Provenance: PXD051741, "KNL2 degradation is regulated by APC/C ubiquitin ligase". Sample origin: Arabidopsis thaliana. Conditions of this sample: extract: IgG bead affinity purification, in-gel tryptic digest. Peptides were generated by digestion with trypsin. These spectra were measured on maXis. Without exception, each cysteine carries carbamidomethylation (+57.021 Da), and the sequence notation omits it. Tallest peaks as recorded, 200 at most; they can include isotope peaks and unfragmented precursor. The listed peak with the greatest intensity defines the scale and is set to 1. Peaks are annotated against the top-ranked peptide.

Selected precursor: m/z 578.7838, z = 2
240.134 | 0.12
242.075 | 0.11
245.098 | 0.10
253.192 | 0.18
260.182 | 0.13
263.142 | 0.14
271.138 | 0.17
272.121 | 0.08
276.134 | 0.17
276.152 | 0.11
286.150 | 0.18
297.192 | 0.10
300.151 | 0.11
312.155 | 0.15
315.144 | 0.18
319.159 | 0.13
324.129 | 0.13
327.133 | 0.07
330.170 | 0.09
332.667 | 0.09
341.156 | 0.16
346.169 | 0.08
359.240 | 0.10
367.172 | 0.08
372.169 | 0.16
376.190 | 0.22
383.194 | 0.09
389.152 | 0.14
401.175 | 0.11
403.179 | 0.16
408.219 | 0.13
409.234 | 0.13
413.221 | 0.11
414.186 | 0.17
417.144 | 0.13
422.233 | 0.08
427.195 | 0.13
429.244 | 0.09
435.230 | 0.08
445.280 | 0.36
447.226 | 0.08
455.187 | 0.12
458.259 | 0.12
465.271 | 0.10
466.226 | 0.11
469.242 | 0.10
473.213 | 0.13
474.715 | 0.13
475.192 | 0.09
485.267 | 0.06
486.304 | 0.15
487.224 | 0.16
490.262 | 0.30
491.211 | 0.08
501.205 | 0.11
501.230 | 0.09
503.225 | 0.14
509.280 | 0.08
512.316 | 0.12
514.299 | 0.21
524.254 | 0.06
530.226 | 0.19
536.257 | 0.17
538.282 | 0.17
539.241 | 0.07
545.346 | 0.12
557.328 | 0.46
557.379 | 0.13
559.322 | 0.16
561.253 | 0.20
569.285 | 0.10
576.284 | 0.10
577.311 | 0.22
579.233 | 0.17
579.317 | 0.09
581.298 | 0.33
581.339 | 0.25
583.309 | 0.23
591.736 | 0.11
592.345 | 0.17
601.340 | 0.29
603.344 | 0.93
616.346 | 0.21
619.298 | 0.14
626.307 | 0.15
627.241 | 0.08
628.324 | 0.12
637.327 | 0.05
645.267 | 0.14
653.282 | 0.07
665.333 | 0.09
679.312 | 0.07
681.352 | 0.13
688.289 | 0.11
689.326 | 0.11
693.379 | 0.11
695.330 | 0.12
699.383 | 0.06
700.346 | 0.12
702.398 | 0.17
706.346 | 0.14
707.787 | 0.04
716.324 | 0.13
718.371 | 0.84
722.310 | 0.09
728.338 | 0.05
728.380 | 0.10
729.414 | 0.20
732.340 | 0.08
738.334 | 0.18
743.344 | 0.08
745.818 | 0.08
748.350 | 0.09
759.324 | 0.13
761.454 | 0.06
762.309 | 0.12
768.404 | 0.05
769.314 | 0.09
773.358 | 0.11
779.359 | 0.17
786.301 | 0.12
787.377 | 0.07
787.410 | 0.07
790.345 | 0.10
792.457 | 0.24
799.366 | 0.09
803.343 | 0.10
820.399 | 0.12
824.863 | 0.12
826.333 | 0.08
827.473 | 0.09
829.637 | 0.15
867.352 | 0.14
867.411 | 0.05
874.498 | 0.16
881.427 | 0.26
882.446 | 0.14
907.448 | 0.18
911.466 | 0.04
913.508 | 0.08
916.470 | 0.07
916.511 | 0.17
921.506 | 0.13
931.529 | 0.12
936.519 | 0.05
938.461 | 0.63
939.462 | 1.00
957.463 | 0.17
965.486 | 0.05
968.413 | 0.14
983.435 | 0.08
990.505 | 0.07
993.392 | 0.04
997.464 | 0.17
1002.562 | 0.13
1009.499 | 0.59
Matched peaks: 490.262 -> y_4, 603.344 -> y_5, 718.371 -> y_6, 881.427 -> y_7, 938.461 -> y_8, 1009.499 -> y_9, 276.134 -> b_3, 867.411 -> b_8
Candidate sequences:
- FAGYDLSLDR (0.99)
Modified residues: none | Formula: C52H77N13O17 | Theoretical neutral mass: 1155.5560 Da | Explained intensity: 16% | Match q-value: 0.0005 | Neutral mass: 1155.553 Da | Residues whose order the peaks leave open: S7-L8, D9-R10